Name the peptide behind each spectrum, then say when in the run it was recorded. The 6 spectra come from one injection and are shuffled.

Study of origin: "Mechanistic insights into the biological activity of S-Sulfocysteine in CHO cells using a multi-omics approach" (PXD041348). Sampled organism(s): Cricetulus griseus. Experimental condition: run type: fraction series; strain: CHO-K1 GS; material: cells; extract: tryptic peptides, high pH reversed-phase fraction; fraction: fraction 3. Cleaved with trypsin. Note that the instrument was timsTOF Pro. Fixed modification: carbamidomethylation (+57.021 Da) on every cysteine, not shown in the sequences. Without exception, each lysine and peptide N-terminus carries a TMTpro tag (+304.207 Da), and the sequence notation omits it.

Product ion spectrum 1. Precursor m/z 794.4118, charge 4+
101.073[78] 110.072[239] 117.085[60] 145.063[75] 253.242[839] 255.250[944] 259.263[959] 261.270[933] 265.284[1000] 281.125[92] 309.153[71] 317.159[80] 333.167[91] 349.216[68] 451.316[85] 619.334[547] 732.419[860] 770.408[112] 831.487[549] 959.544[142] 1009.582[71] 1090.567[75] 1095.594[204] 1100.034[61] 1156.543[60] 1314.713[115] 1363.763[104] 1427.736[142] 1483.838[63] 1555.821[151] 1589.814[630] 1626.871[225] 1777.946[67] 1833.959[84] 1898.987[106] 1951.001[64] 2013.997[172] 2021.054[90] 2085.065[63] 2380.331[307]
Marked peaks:
- 110.072: immonium H
- 451.316: y(1)
- 619.334: b(3)
- 732.419: b(4)
- 831.487: b(5)
- 959.544: b(6)
- 1009.582: y(6)
- 1090.567: b(7)
- 1100.034: y(18)-NH3 2+
- 1314.713: y(9)
- 1363.763: y(10)-CH4SO
- 1555.821: y(11)
- 1626.871: y(12)
- 1777.946: y(14)-CH4SO
- 1898.987: y(15)
- 2013.997: y(16)
- 2085.065: y(17)
Match: ENALVQMADGSQAQLAM(ox)SHLNGHK [0.85] or ENALVQM(ox)ADGSQAQLAMSHLNGHK [0.15]
The peaks do not settle the modification site.
Recorded at 107.1 min

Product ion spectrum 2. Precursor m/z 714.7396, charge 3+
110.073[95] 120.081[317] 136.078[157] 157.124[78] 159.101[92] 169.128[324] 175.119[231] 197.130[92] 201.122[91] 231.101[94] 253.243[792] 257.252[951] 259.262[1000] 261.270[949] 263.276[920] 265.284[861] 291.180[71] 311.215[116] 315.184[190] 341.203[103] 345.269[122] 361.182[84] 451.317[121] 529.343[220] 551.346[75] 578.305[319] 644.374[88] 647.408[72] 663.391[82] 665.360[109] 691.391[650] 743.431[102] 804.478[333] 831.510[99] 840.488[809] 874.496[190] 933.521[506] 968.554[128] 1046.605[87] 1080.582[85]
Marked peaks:
- 175.119: y(1)
- 529.343: y(5)
- 578.305: b(3)
- 644.374: y(6)
- 691.391: b(4)
- 743.431: y(7)
- 804.478: b(5)
- 840.488: y(8)
- 933.521: b(6)
- 968.554: y(9)
- 1046.605: b(7)
Match: TGDLLEIQQPVDLGALR [0.99]
Recorded at 145.7 min

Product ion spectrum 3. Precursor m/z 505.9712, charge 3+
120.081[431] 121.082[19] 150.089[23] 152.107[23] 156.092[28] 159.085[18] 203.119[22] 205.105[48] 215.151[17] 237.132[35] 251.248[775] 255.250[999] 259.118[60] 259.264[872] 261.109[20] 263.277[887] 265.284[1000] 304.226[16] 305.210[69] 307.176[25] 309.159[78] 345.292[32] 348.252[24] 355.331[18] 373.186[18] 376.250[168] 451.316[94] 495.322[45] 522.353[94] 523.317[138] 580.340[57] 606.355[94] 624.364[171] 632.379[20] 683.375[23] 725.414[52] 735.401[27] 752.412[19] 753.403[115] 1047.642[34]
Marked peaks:
- 120.081: immonium F
- 305.210: intact tag
- 348.252: a(1)
- 376.250: b(1)
- 451.316: y(1)
- 495.322: a(2)
- 522.353: y(2)
- 523.317: b(2)
- 606.355: b(3)-H2O
- 624.364: b(3)
- 725.414: a(4)
- 735.401: b(4)-H2O
- 753.403: b(4)
Match: AFTELQAK [0.99]
Recorded at 97.5 min

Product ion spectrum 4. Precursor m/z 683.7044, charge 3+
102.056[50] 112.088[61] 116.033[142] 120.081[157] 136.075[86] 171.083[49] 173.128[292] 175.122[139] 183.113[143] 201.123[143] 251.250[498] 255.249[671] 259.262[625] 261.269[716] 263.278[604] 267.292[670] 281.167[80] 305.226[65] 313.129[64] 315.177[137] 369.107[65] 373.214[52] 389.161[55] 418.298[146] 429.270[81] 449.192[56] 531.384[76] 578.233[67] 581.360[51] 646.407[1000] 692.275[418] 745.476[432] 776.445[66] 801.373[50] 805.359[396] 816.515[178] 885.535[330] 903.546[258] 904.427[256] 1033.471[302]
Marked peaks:
- 102.056: immonium E
- 112.088: immonium R-NH3
- 173.128: internal SL-CO
- 183.113: internal SL-H2O
- 201.123: internal SL
- 418.298: b(1)
- 449.192: y(3)
- 531.384: b(2)
- 578.233: y(4)
- 646.407: b(3)
- 692.275: y(5)
- 745.476: b(4)
- 805.359: y(6)
- 816.515: b(5)
- 885.535: b(6)-H2O
- 903.546: b(6)
- 904.427: y(7)
- 1033.471: y(8)
Match: ILDVASLEVLNECNR [0.99]
Recorded at 152.8 min

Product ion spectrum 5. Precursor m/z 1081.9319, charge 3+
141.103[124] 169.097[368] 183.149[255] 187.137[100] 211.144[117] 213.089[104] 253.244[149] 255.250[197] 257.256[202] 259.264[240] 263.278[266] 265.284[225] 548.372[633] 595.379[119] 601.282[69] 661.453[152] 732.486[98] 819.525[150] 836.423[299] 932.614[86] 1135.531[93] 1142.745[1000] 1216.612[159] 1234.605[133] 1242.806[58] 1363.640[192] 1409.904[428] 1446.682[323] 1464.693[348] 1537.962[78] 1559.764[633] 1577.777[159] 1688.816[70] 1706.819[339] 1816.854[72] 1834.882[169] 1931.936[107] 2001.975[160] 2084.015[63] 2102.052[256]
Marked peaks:
- 141.103: internal PA-CO
- 169.097: internal PA
- 183.149: internal PI-CO
- 211.144: internal PI
- 548.372: y(2)
- 595.379: internal PILSAL
- 661.453: y(3)
- 732.486: y(4)
- 819.525: y(5)
- 836.423: b(5)
- 932.614: y(6)
- 1135.531: b(8)
- 1142.745: y(8)
- 1234.605: b(9)
- 1363.640: b(10)
- 1409.904: y(11)
- 1446.682: b(11)-H2O
- 1464.693: b(11)
- 1537.962: y(12)
- 1559.764: b(12)-H2O
- 1577.777: b(12)
- 1688.816: b(13)-H2O
- 1706.819: b(13)
- 1816.854: b(14)-H2O
- 1834.882: b(14)
- 1931.936: b(15)
- 2084.015: b(17)-H2O
- 2102.052: b(17)
Match: LCSGNPDSVETLEQPAVPILSALPK [0.99]
Recorded at 165.4 min

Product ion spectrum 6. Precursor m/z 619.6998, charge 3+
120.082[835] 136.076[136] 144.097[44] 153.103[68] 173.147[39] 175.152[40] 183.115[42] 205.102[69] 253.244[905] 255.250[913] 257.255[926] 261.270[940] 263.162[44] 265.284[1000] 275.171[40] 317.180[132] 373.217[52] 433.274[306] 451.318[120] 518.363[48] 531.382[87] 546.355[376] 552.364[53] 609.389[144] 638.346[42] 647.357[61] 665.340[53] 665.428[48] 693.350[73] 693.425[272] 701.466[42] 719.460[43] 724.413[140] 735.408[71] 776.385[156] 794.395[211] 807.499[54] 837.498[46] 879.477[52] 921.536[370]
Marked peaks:
- 120.082: immonium F
- 433.274: b(1)
- 451.318: y(1)
- 518.363: a(2)
- 546.355: b(2)
- 552.364: y(2)
- 609.389: y(3)
- 665.428: a(3)
- 693.425: b(3)
- 724.413: y(4)
- 837.498: y(5)
- 921.536: b(5)
Match: QLFLDVLDGTK [0.99]
Recorded at 158.0 min